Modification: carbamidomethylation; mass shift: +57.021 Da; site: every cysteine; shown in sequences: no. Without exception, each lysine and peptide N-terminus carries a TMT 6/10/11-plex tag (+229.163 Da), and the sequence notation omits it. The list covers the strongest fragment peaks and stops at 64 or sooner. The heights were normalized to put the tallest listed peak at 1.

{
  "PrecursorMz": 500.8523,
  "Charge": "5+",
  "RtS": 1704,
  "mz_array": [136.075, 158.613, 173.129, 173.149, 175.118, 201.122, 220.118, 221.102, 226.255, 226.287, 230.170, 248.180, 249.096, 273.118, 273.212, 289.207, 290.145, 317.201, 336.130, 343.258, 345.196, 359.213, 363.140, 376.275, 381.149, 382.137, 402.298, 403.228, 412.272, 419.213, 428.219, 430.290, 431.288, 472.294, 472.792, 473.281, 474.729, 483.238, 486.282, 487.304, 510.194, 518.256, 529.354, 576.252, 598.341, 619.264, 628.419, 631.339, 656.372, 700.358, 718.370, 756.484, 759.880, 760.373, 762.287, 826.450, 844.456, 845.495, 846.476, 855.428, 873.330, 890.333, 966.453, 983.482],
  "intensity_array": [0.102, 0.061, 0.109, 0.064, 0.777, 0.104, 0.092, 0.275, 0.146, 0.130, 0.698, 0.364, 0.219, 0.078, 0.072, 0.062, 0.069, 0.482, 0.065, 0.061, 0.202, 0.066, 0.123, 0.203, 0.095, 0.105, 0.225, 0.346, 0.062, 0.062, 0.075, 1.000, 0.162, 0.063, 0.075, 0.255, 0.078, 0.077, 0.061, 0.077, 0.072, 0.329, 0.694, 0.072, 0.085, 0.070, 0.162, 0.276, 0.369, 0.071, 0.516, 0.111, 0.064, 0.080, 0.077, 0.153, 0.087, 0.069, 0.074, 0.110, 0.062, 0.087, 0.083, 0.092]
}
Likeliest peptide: SLVVQHNEHEDQHSLDLDR (confidence 99%)
Modified residues: only the fixed ones
Chemical formula: C102[13C]4H167N32[15N]O37
Theoretical neutral mass: 2499.2305 Da
Backbone bonds with an ion: 12 of 18
Protein: Rho guanine nucleotide exchange factor 28 (ARHGEF28, Q8N1W1)
Species: Homo sapiens
Measured neutral mass: 2499.225 Da
Residues the ladder does not order: L2-V3, H6-D11
Annotation: 175.118 is y1; 290.145 is y2; 403.228 is y3; 518.256 is y4; 631.339 is y5; 718.370 is y6; 855.428 is y7; 428.219 is y7++; 983.482 is y8; 317.201 is b1; 529.354 is b3; 628.419 is b4; 756.484 is b5; 273.118 is y2-NH3; 700.358 is y6-H2O; 419.213 is y7-H2O++; 966.453 is y8-NH3; 483.238 is y8-H2O++; 412.272 is b2-H2O; 289.207 is a1; 173.129 is internal SL-CO; 201.122 is internal SL; 363.140 is internal HNE-H2O; 381.149 is internal HNE; 382.137 is internal HED; 510.194 is internal NEHE; 230.170 is cleaved tag

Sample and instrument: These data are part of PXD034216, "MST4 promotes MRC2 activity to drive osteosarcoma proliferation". Organism: Homo sapiens. Sample details: strain: SaOS-2; material: osteosarcoma cells; tmt mix: MST4 overexpression and empty vector control, three replicates each. Digestion: trypsin. Instrument: Orbitrap Fusion (fragmentation by HCD).